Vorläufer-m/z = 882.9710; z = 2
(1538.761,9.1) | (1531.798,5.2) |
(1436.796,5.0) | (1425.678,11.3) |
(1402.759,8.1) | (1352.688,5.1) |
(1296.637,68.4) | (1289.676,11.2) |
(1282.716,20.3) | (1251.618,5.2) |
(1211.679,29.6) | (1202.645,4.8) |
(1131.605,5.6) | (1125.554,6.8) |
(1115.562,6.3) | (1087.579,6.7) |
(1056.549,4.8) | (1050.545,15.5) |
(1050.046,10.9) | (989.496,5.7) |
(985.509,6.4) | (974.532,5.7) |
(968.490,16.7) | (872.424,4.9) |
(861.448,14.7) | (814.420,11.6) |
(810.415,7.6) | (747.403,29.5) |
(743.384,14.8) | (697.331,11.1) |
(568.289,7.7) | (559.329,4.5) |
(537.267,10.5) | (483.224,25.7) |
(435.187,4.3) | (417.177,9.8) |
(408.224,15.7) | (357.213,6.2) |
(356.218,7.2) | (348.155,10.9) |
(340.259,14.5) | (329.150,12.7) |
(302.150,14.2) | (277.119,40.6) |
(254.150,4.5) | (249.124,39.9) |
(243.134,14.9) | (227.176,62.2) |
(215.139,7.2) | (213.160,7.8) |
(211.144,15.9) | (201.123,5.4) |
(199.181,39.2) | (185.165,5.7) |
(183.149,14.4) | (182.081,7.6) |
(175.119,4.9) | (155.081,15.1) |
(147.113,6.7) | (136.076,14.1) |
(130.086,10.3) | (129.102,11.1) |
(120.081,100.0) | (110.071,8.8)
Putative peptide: LLLEPLNRFDAPGFY - 0.99
Elemental formula: C85H125N19O22; Monoisotopic mass: 1763.9247 Da; Mass error: +1.6 ppm; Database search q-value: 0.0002; Observed mass: 1763.927 Da; Order not fixed by the main ion series: P5-D10, P12-G13
Explained peaks:
ion	m/z
immonium F	120.08
y11	1296.64
b2	227.18
a2	199.18
b10	1211.68
y4	483.22
b11	1282.72
int. PL	211.14
int. PG	155.08
int. LE	243.13
int. PLNRFD	743.38
b3	340.26
int. PL-CO	183.15
int. PGF	302.15
immonium Y	136.08
y2	329.15
y12	1425.68
y13	1538.76
y1	182.08
int. LE-CO	215.14
int. LLE	356.22
b13	1436.80

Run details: For digestion, trypsin was used. The measurements used Orbitrap Exploris 480 as the mass spectrometer and HCD for fragmentation.